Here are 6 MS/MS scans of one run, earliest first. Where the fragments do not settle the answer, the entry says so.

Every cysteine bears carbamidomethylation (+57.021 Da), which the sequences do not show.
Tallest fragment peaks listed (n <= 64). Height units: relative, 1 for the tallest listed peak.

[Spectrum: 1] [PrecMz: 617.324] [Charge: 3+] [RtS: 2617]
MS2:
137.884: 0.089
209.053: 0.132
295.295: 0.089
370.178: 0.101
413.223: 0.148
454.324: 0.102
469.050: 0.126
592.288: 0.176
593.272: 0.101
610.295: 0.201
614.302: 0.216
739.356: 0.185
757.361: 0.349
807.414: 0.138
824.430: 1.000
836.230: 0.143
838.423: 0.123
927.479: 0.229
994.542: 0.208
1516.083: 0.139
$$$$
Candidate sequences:
1. HANVTSFVAVPLQSHSR (confidence 90%)
Peak assignments: 370.178 = b7-H2O^2 | 592.288 = b6-H2O | 593.272 = b6-NH3 | 610.295 = b6 | 614.302 = y5 | 739.356 = b7-H2O | 757.361 = b7 | 807.414 = y7-NH3 | 824.430 = y7 | 838.423 = b16^2 | 927.479 = b9 | 994.542 = y9

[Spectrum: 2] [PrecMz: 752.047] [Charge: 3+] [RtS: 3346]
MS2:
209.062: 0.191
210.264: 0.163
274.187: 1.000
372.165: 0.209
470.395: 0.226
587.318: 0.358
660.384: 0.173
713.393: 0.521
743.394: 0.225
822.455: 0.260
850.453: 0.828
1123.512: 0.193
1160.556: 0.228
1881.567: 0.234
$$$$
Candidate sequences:
1. GRLDLSAHPFTTSFHPTDVR (confidence 90%)
Peak assignments: 274.187 = y2 | 372.165 = internal SFH | 587.318 = y5 | 713.393 = b7 | 822.455 = a8 | 850.453 = b8

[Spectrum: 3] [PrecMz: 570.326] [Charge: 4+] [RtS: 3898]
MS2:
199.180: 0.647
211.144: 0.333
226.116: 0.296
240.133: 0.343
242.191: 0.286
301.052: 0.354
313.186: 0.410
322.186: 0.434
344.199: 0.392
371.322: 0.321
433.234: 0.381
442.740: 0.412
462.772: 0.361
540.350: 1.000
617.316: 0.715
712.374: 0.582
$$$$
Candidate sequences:
1. ALHYGLGIPASVLLQKPSASQK (confidence 60%)
2. another sequence or form (confidence 40%)
Peak assignments: 313.186 = internal KPS | 322.186 = b3 | 344.199 = y3-H2O | 433.234 = y4 | 617.316 = y6 | 712.374 = b7

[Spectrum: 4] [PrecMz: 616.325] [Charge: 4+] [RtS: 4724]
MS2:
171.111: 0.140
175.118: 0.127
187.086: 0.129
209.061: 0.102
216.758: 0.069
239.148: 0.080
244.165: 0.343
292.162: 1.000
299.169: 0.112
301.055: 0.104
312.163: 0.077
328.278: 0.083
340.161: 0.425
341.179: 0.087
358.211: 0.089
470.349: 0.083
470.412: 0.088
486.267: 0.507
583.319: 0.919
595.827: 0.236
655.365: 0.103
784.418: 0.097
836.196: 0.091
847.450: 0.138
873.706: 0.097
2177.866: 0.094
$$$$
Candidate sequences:
1. VAQKLDELGVHFIEGGWPGANPK (confidence 90%)
Peak assignments: 171.111 = b2 | 244.165 = y2 | 292.162 = y6^2 | 299.169 = b3 | 340.161 = internal PGAN | 341.179 = y3-NH3 | 358.211 = y3 | 486.267 = y5 | 583.319 = y6 | 595.827 = b11^2 | 655.365 = b6 | 784.418 = b7 | 847.450 = b16^2

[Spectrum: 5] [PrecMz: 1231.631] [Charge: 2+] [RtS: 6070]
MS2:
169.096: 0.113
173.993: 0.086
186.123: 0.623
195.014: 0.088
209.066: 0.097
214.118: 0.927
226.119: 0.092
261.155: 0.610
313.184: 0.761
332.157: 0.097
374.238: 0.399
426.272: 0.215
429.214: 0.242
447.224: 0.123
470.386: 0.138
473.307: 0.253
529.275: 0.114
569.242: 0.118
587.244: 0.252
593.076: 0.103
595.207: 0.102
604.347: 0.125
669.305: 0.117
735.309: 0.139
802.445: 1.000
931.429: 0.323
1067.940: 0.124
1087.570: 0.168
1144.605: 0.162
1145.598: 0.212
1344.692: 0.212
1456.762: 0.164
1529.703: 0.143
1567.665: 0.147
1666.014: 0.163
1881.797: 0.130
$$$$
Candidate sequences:
1. TTTTSMVANVLAQGGLDPTMVIGGK (confidence 90%)
Peak assignments: 186.123 = y2-H2O | 261.155 = y3 | 313.184 = internal LAQ | 374.238 = y4 | 429.214 = internal PTMV | 473.307 = y5 | 604.347 = y6 | 802.445 = y8 | 1087.570 = y11 | 1144.605 = y12 | 1456.762 = y15

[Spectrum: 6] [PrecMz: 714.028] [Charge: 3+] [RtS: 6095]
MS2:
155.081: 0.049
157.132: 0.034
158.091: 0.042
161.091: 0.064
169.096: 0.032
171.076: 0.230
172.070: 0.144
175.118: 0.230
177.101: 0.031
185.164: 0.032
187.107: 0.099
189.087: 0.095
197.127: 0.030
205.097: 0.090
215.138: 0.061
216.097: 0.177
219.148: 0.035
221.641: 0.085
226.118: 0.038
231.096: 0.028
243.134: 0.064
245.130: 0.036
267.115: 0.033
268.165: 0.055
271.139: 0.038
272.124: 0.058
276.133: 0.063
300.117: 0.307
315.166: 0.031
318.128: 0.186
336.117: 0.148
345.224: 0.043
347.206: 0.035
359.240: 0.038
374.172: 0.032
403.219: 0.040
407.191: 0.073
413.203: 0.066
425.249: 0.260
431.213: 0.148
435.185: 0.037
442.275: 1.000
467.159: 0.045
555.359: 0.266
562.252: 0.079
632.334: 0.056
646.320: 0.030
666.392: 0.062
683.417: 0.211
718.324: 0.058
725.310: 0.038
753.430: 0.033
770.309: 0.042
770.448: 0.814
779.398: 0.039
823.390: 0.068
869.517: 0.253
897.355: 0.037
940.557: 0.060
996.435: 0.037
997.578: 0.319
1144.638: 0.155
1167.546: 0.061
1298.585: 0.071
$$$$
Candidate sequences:
1. STELMYGDVFGAVSQIPGLR (confidence 99%)
Peak assignments: 155.081 = internal PG | 158.091 = y1-NH3 | 161.091 = a2 | 169.096 = internal VS-H2O | 171.076 = b2-H2O | 175.118 = y1 | 177.101 = internal FG-CO | 187.107 = internal VS | 189.087 = b2 | 205.097 = internal FG | 215.138 = internal EL-CO | 216.097 = internal SQ | 221.641 = y4^2 | 231.096 = internal TE | 243.134 = internal EL | 245.130 = internal LM | 268.165 = internal IPG | 272.124 = internal GDV | 276.133 = internal FGA | 300.117 = b3-H2O | 315.166 = internal VSQ | 318.128 = b3 | 336.117 = internal YGD | 345.224 = y3 | 374.172 = internal ELM | 403.219 = a4 | 413.203 = b4-H2O | 425.249 = y4-NH3 | 431.213 = b4 | 435.185 = internal YGDV | 442.275 = y4 | 467.159 = internal MYGD | 555.359 = y5 | 562.252 = b5 | 666.392 = y6-NH3 | 683.417 = y6 | 725.310 = b6 | 753.430 = y7-NH3 | 770.448 = y7 | 869.517 = y8 | 897.355 = b8 | 940.557 = y9 | 996.435 = b9 | 997.578 = y10 | 1144.638 = y11

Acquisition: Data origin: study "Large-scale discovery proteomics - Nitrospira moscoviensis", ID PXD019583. The sample was obtained from Nitrospira moscoviensis. Conditions of this sample: run type: fraction series; strain: M-1; genome: NZ_CP011801.1; material: cells; medium: NOB mineral salts medium with nitrite; setting: membrane bioreactor, steady state; extract: soluble protein fraction, high pH reversed-phase fractionated; fraction: high pH fraction 7. The digest was prepared with trypsin. Which instrument? Q Exactive.